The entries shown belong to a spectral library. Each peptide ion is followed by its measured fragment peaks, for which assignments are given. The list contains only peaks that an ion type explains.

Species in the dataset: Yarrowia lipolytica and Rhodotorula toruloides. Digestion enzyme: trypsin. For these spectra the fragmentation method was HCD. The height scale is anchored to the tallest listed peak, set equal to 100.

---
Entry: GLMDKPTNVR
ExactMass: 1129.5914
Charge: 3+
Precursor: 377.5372
msms:
  143.117: 54  # a2
  171.112: 6  # b2
  175.118: 4  # y1
  219.078: 2  # internal MD-CO
  244.128: 11  # internal DK
  247.073: 3  # internal MD
  274.186: 1  # y2
  293.668: 6  # y5++
  313.149: 2  # internal PTN
  348.710: 1  # y6-H2O++
  349.202: 4  # y6-NH3++
  357.715: 14  # y6++
  375.168: 1  # internal MDK
  388.229: 2  # y3
  406.224: 1  # y7-H2O++
  412.217: 1  # internal PTNV
  415.229: 6  # y7++
  471.744: 4  # y8-H2O++
  472.237: 2  # y8-NH3++
  480.749: 19  # y8++
  489.277: 8  # y4
  568.319: 5  # y5-H2O
  569.303: 4  # y5-NH3
  586.330: 100  # y5
  714.425: 9  # y6
  829.450: 9  # y7
Match confidence: 0.99

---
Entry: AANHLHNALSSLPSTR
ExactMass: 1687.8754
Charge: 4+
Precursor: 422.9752
msms:
  158.092: 4  # y1-NH3
  175.119: 12  # y1
  230.629: 46  # y4++
  259.139: 3  # y2-NH3
  276.166: 5  # y2
  322.667: 3  # b6++
  363.198: 38  # y3
  379.688: 37  # b7++
  406.693: 5  # b8-NH3++
  415.206: 99  # b8++
  442.240: 12  # y4-H2O
  443.225: 6  # y4-NH3
  457.750: 13  # y9-NH3++
  460.250: 100  # y4
  471.748: 29  # b9++
  506.258: 32  # b10-H2O++
  515.264: 12  # b10++
  549.774: 13  # b11-H2O++
  558.780: 7  # b11++
  644.324: 6  # b6
  758.367: 4  # b7
  829.402: 12  # b8
  942.483: 4  # b9
  1098.539: 3  # b11-H2O
Match confidence: 0.99

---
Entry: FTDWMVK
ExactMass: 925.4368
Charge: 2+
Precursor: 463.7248
msms:
  120.080: 100  # Imm-F
  129.101: 3  # y1-H2O
  130.085: 4  # y1-NH3
  147.112: 10  # y1
  159.091: 6  # Imm-W
  221.127: 35  # a2
  228.169: 1  # y2-H2O
  231.112: 3  # b2-H2O
  246.180: 12  # y2
  249.122: 12  # b2
  274.117: 2  # internal DW-CO
  302.112: 9  # internal DW
  318.126: 3  # internal WM
  346.139: 2  # b3-H2O
  364.149: 2  # b3
  377.221: 8  # y3
  390.190: 1  # y6++
  403.160: 9  # internal TDW
  433.153: 11  # internal DWM
  454.719: 5  # precursor-H2O++
  532.221: 3  # b4-H2O
  534.201: 6  # internal TDWM
  563.300: 20  # y4
  678.326: 59  # y5
  681.268: 1  # b5
  761.364: 4  # y6-H2O
  779.373: 66  # y6
Match confidence: 0.99